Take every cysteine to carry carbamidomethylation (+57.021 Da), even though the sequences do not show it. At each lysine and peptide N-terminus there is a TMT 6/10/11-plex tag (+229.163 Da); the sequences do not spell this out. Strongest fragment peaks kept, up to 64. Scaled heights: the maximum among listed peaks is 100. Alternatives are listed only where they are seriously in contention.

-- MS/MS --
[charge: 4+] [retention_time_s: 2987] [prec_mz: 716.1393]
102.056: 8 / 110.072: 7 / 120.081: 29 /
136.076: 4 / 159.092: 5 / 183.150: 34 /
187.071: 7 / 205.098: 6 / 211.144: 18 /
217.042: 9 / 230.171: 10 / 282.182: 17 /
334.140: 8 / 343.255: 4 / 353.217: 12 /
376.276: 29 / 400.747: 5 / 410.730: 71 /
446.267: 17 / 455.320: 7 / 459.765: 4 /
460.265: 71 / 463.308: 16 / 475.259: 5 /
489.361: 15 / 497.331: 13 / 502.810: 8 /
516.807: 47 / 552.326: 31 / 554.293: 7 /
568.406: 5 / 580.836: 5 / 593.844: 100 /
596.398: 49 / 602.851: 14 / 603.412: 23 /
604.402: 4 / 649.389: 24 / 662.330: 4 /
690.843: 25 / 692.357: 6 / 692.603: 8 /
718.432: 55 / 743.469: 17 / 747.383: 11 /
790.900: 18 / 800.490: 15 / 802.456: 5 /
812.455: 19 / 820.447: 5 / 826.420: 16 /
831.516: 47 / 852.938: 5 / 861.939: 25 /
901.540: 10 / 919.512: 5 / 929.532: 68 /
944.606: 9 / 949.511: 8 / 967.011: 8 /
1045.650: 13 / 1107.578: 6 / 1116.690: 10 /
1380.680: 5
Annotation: y1 +K (376.28) | y2 +S (463.31) | y3 +W (649.39) | y4 +Y (812.46) | y5 +H (949.51) | y5^2 (475.26) | y7 +GT (1107.58) | y7^2 (554.29) | y9^2 +TD (662.33) | y10 +G (1380.68) | y10^2 (690.84) | y11^2 +L (747.38) | y12^2 +S (790.90) | y13^2 +A (826.42) | y14^2 +A (861.94) | y16^2 +PI (967.01) | b3 +GPL (497.33) | b4 +V (596.40) | b5 +F (743.47) | b6 +G (800.49) | b7 +E (929.53) | y14-H2O^2 (852.94) | a4 (568.41) | a7 (901.54) | internal-PIA (282.18) | internal-FGE (334.14) | internal-PIAA (353.22) | imm. E (102.06) | imm. H (110.07) | imm. F (120.08) | imm. Y (136.08) | imm. W (159.09) | cleaved tag (230.17)
Leading candidate: GPLVFGEPIAASLGTDGTHYWSK
Confidence in the match: 0.99
Modifications: only the fixed ones; Formula: C127[13C]8H203N29[15N]2O37; Theoretical neutral mass: 2860.5165 Da; Mass error: +4.0 ppm; Share of listed intensity explained: 43%; Backbone bonds with an ion: 17 of 22; Protein: Dihydropyrimidinase-related protein 1 (Crmp1, Q62950); Position in protein: 271-293; Neutral mass: 2860.528 Da

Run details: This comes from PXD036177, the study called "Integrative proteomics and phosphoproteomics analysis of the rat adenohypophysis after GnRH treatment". In terms of species, the sample is from Rattus norvegicus. The digestion used trypsin. Peptides were fragmented with HCD and the spectra were recorded on Q Exactive HF.